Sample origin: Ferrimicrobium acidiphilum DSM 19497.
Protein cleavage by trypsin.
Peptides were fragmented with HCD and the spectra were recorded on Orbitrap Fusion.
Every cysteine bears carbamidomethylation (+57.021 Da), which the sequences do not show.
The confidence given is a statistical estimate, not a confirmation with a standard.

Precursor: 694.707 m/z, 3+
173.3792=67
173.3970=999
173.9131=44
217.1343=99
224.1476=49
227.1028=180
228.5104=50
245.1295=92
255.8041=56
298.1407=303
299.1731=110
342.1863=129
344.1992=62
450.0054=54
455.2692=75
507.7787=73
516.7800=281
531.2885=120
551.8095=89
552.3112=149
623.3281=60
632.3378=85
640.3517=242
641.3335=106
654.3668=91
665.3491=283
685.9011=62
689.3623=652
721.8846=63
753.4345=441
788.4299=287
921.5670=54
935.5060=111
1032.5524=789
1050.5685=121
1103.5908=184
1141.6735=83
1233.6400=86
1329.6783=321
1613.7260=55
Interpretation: QAVPLMIPEAPFVGTGVEAR
Conf.: 99%
Theoretical neutral mass: 2081.0979 Da; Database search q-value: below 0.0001; Protein's organism: Ferrimicrobium acidiphilum; Precursor neutral mass: 2081.099 Da; Stretches of unproven order: Q1-V3, P4-M6, P8-E9, G16-R20
Peak labels:
y10	1032.5524
y7	689.3623
b7	753.4345
y13	1329.6783
internal PEA	298.1407
y8	788.4299
y13^2	665.3491
y10^2	516.7800
b6	640.3517
y11	1103.5908
internal PE	227.1028
internal PLM	342.1863
b10	1050.5685
y5	531.2885
y9	935.5060
b3	299.1731
internal PEAPFV	641.3335
internal PF-CO	217.1343
internal PF	245.1295
y6	632.3378
internal PLMI	455.2692
y10-H2O^2	507.7787
y14^2	721.8846
internal PFV	344.1992
b6-NH3	623.3281